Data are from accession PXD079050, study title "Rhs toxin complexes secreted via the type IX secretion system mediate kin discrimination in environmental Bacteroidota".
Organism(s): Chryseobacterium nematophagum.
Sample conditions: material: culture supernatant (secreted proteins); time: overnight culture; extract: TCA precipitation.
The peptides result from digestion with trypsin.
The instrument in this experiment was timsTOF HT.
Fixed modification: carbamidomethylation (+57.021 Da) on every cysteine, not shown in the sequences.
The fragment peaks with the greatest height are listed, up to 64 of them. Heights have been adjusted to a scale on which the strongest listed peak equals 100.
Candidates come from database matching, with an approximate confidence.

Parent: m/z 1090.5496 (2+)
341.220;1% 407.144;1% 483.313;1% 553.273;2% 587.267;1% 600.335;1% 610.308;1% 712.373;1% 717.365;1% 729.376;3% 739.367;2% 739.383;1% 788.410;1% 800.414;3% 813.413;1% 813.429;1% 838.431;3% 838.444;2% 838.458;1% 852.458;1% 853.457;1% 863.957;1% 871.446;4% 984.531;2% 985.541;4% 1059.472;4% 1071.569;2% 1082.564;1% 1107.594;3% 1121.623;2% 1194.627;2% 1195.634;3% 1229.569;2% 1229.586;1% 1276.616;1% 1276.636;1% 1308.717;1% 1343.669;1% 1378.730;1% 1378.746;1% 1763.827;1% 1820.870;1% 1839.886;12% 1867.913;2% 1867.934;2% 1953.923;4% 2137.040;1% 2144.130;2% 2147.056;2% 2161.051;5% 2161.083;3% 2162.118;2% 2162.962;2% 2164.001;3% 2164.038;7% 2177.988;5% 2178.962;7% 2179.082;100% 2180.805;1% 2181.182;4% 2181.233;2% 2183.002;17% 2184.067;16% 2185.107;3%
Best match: LLNPGDEVIAVDDLYGGTYR
How sure: 0.90
Alternatives: -
Mass error: +2.3 ppm; Matched intensity: 12%; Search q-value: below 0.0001; Observed mass: 2179.085 Da; Order not fixed by the main ion series: P4-E7, A10-V11, D12-Y15, G16-R20
Peak assignments:
553.273 → y5
1059.472 → y9
1229.586 → y11
1839.886 → y17
1953.923 → y18
341.220 → b3
739.367 → b7
838.431 → b8
1121.623 → b11
712.373 → y13-H2O++
Probable co-eluting peptide: VIVSGGSEAAISPASIGGFSIMK, 2+, precursor 1089.58. Ions: b7 600.335, b8 729.376, y7 739.383, b9 800.414, b12 1071.569, y11 1107.594, y12 1194.627, y14 1378.746